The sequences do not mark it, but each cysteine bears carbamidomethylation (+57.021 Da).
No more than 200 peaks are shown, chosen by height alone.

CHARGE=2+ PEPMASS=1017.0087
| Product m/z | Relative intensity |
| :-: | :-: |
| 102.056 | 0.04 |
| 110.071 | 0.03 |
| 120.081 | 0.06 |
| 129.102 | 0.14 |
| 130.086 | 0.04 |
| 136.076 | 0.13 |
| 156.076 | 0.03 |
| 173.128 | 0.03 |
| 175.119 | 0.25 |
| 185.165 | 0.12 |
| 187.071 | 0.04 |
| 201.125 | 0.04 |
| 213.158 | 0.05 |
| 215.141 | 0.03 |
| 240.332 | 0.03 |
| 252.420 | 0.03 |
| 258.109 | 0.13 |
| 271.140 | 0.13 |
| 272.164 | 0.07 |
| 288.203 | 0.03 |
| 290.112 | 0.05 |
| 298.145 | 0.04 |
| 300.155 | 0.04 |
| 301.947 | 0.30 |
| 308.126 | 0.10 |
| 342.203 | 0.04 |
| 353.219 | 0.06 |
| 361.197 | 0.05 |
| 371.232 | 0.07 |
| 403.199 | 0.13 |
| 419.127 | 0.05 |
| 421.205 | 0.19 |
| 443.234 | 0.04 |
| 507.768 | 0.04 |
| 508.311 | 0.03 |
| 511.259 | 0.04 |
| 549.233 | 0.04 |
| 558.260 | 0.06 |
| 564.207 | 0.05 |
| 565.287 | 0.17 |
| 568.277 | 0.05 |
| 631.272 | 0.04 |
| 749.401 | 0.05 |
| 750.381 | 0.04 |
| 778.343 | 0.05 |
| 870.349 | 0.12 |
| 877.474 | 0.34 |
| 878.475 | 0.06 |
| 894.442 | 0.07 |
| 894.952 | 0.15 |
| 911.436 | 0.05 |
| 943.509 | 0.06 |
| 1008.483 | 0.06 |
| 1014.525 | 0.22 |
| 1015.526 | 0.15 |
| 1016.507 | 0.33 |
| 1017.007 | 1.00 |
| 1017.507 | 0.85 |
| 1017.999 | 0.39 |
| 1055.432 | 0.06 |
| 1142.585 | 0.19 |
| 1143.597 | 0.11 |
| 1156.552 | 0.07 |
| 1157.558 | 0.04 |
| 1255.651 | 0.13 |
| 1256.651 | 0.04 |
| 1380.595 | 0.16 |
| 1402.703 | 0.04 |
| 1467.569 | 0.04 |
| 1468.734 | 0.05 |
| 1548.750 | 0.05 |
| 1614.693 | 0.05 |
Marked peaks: 175.119 y1 +R | 361.197 y2 +W | 565.287 y4 +GF | 749.401 y6 +AI | 877.474 y8 +GA | 1014.525 y9 +H | 507.768 y9^2 | 1142.585 y10 +Q | 1255.651 y11 +I | 213.158 b2 +VI | 342.203 b3 +E | 631.272 b5 +EC | 778.343 b6 +F | 1156.552 b9 +IQH | 1468.734 b13 | 185.165 a2 | 1008.483 precursor-NH3^2 | 1017.007 precursor^2 | 102.056 imm(E) | 110.071 imm(H) | 120.081 imm(F) | 878.475 y8 M+1 | 1015.526 y9 M+1 | 1017.507 precursor^2 M+1 | 1143.597 y10 M+1 | 1157.558 b9 M+1 | 1256.651 y11 M+1
Proposed peptide: VIEECFIQHGAAIGFWR (high, 99%)
PTMs: only the fixed ones | Chemical formula: C94H137N25O24S | Calculated monoisotopic mass: 2031.9989 Da | Explained intensity: 53% | Cleavages seen: 11 of 16 | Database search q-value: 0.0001 | Measured neutral mass: 2032.003 Da | Residues the ladder does not order: V1-I2, E4-C5, G10-A11, A12-I13, G14-F15
Apparently also in the isolation window: DAAYQVINDELMLDGNPR (2+, m/z 1017.49): 187.071 b2 | 258.109 b3 | 443.234 y4 | 549.233 b5 | 558.260 y5

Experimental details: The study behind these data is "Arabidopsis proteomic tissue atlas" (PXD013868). The sample was prepared from Arabidopsis thaliana. Sample details: strain: Columbia-0; genotype: wild type. Proteins were digested with trypsin. The instrument was Q Exactive HF, and the fragmentation method was HCD.